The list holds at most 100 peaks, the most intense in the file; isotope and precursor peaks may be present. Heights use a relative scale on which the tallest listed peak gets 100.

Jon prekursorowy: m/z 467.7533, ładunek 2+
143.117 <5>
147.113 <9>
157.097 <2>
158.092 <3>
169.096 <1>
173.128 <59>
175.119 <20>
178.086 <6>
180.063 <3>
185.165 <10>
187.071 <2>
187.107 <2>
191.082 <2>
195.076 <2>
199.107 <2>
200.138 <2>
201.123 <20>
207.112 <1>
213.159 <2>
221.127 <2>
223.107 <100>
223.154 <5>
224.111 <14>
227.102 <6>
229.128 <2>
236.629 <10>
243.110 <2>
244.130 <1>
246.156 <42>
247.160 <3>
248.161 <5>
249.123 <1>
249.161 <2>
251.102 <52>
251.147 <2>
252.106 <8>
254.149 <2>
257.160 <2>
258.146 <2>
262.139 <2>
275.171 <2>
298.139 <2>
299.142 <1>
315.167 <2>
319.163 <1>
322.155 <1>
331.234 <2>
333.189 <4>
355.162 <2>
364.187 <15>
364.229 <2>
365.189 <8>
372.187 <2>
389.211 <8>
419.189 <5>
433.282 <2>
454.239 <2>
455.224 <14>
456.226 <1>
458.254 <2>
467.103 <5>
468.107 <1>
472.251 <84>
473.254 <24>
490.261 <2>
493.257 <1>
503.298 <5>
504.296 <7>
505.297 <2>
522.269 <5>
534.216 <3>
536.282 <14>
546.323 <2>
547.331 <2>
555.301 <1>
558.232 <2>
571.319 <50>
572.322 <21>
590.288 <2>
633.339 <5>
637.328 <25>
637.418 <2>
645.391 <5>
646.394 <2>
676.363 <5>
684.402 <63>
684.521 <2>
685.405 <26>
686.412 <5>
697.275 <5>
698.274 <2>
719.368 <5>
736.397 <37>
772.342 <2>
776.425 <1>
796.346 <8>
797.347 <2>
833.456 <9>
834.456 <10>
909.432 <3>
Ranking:
1. SYIVPEAR (prob. 98%)
PTMs: none
Formula: C42H67N11O13
Calculated monoisotopic mass: 933.4920 Da
Precursor error: +0.1 ppm
Share of listed intensity explained: 62%
Protein match: Aldehyde dehydrogenase (aldH, Q6MKW1)
Protein's organism: Bdellovibrio bacteriovorus
Measured neutral mass: 933.492 Da
Order taken from the database: S1-Y2, P5-E6
Fragment annotation: 158.092 (y_1-17); 175.119 (y_1); 185.165 (internal IV-28); 199.107 (internal PE-28); 213.159 (internal IV); 223.107 (a_2); 224.111 (a_2 13C); 227.102 (internal PE); 229.128 (y_2-17); 236.629 (y_4^2); 246.156 (y_2); 247.160 (y_2 13C); 251.102 (b_2); 252.106 (b_2 13C); 298.139 (internal PEA); 364.187 (b_3); 365.189 (b_3 13C); 454.239 (y_4-18); 455.224 (y_4-17); 456.226 (y_4-17 13C); 472.251 (y_4); 473.254 (y_4 13C); 571.319 (y_5); 572.322 (y_5 13C); 684.402 (y_6); 685.405 (y_6 13C); 686.412 (y_6 13C2)
Probable co-eluting peptide: VGMVNTLAK, 2+, precursor 466.77. Ions: 147.113 (y_1); 157.097 (b_2); 331.234 (y_3); 546.323 (y_5); 645.391 (y_6); 833.456 (y_8)

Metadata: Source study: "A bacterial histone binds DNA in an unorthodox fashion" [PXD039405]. The sample: organism: Bdellovibrio bacteriovorus; material: cells; extract: whole cell extract; method: Q Exactive, HCD, 120 min gradient. Proteins were proteolysed with trypsin. MS2 fragmentation method: HCD.